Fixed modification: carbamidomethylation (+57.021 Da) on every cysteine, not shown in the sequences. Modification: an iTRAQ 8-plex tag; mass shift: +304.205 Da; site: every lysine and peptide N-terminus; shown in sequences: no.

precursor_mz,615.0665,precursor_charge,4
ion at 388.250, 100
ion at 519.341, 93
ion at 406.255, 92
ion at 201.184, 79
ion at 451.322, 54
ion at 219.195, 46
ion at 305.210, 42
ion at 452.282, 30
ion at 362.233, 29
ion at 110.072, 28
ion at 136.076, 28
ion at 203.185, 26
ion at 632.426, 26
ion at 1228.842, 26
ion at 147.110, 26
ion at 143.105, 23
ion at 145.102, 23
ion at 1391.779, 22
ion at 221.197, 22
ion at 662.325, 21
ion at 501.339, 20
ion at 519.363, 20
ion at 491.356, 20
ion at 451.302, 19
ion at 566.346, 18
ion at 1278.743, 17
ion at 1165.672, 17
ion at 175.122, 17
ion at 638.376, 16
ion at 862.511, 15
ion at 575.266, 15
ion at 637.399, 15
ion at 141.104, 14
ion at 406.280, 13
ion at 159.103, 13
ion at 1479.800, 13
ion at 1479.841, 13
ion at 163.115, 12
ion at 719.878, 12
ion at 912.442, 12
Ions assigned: no assignments
Top hit: none found

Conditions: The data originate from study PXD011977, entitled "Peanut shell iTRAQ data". Species: Arachis hypogaea. Conditions of this sample: run type: fraction series; material: shell; extract: high-pH reversed-phase peptide fraction; itraq channels: mixed treatment conditions. The protease used was trypsin. The data come from TripleTOF 5600.